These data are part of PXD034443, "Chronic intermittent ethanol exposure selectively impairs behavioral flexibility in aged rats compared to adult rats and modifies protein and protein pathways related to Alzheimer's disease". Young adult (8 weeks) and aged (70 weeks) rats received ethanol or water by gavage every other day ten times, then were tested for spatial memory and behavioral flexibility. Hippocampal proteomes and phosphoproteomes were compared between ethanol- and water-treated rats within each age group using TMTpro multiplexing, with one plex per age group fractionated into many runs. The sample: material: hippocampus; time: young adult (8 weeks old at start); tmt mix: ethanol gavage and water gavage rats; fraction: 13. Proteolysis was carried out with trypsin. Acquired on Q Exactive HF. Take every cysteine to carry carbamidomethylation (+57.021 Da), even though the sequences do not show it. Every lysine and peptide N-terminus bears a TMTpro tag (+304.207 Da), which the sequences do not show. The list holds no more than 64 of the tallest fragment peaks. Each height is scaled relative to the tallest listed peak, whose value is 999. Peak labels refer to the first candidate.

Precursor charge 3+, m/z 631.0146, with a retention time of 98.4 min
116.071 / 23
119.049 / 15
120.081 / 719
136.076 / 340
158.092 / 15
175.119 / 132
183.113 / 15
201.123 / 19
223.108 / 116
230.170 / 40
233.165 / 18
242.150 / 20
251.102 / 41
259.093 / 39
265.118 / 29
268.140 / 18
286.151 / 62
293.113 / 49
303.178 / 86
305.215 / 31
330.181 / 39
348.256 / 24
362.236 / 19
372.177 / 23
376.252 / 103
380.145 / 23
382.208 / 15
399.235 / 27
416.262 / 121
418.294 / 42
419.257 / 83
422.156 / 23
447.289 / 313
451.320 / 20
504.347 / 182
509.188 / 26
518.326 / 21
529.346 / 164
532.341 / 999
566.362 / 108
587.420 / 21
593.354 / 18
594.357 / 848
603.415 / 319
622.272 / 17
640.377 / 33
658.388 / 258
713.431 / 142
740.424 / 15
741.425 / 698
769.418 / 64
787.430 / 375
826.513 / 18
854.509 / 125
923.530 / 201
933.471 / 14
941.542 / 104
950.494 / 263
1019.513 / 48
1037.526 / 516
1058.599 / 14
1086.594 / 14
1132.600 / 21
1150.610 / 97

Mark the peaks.
| m/z | ion |
|---|---|
| 120.081 | imm(F) |
| 136.076 | imm(Y) |
| 158.092 | y1-NH3 |
| 175.119 | y1 |
| 183.113 | LS-H2O internal |
| 201.123 | LS internal |
| 223.108 | SY-CO internal |
| 242.150 | LQ internal |
| 251.102 | SY internal |
| 259.093 | EE internal |
| 265.118 | YE-CO internal |
| 286.151 | y2-NH3 |
| 293.113 | YE internal |
| 303.178 | y2 |
| 305.215 | cleaved tag |
| 348.256 | a1 |
| 372.177 | EEL internal |
| 376.252 | b1 |
| 380.145 | SYE internal |
| 399.235 | y3-NH3 |
| 416.262 | y3 |
| 422.156 | YEE internal |
| 447.289 | b2 |
| 509.188 | SYEE internal |
| 529.346 | y4 |
| 566.362 | a3 |
| 594.357 | b3 |
| 640.377 | y5-H2O |
| 658.388 | y5 |
| 713.431 | a4 |
| 741.425 | b4 |
| 769.418 | y6-H2O |
| 787.430 | y6 |
| 826.513 | a5 |
| 854.509 | b5 |
| 923.530 | b6-H2O |
| 933.471 | y7-NH3 |
| 941.542 | b6 |
| 950.494 | y7 |
| 1019.513 | y8-H2O |
| 1037.526 | y8 |
| 1086.594 | b7-H2O |
| 1132.600 | y9-H2O |
| 1150.610 | y9 |

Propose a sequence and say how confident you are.
AAFFLSYEELLQR
Assignment confidence: 0.99

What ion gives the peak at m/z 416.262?
m/z 416.262, ion y3, the last 3 residues (LQR), charge 1+.

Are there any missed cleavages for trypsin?
No site was missed.